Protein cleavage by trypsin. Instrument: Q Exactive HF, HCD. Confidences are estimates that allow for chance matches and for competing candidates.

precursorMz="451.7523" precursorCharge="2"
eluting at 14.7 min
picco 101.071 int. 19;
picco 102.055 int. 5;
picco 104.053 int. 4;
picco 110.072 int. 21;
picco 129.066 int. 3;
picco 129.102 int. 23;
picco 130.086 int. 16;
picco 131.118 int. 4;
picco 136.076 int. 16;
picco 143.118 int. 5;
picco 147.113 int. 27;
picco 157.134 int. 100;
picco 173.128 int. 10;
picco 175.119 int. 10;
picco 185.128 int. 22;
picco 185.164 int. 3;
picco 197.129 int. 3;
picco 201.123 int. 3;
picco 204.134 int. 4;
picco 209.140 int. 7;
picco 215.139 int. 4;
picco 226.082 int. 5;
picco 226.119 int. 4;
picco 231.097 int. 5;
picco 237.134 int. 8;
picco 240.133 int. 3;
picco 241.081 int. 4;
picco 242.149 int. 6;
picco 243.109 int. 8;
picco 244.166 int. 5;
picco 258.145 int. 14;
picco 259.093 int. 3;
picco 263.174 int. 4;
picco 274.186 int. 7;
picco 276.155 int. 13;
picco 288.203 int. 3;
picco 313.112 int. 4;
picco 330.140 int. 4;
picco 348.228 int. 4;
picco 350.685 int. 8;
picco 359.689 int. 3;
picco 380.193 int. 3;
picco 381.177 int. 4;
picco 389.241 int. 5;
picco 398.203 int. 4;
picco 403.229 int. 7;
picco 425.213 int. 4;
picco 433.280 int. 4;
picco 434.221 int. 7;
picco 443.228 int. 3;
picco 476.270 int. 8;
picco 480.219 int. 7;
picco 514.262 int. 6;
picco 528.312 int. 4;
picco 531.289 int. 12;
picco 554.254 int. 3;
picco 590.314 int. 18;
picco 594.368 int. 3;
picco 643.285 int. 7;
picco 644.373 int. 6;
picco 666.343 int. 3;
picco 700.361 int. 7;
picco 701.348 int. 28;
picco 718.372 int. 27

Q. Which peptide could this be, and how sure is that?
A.
1) ALQNSIEK | 99%

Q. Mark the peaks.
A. 147.113 [y1], 276.155 [y2], 389.241 [y3], 476.270 [y4], 590.314 [y5], 718.372 [y6], 359.689 [y6++], 185.128 [b2], 514.262 [b5], 129.102 [y1-H2O], 130.086 [y1-NH3], 258.145 [y2-H2O], 700.361 [y6-H2O], 701.348 [y6-NH3], 350.685 [y6-H2O++], 157.134 [a2], 173.128 [int(SI-CO)], 201.123 [int(SI)], 242.149 [int(LQ)], 243.109 [int(QN)], 330.140 [int(QNS)], 101.071 [Q immonium], 102.055 [E immonium]